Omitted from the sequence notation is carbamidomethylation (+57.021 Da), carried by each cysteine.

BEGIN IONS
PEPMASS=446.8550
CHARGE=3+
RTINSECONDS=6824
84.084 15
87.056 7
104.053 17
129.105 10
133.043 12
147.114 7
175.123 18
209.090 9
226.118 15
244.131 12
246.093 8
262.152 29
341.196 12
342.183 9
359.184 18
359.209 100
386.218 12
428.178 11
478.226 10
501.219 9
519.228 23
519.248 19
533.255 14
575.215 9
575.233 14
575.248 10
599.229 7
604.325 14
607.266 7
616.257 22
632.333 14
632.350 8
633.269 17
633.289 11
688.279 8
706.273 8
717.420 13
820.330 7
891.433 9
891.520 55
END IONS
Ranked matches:
#1 DKSDEMNCPSR | secure, 99%
PTMs: only the fixed ones
Calculated monoisotopic mass: 1337.5340 Da
Precursor error: +6.8 ppm
Backbone bonds with an ion: 7 of 10
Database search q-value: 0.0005
Order taken from the database: D1-K2, S3-E5
Fragment assignments:
- y1+, 175.123
- y2+, 262.152
- y3+, 359.209
- y4+, 519.228
- y5+, 633.269
- b2+, 244.131
- b5+, 575.233
- b6+, 706.273
- b7+, 820.330
- y3-H2O+, 341.196
- y3-NH3+, 342.183
- y4-H2O+, 501.219
- y5-NH3+, 616.257
- b2-H2O+, 226.118
- b4-H2O+, 428.178
- b6-H2O+, 688.279
- internal MN, 246.093
- imm K-NH3, 84.084
- imm N, 87.056
- imm M, 104.053
- imm C(cam), 133.043

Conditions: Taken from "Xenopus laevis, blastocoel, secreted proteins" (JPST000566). Sampled organism(s): Xenopus laevis. NanoLC-MS/MS with miniaturized spray columns on Orbitrap Fusion Lumos, TripleTOF 5600 or Q Exactive. The proteins underwent trypsin digestion.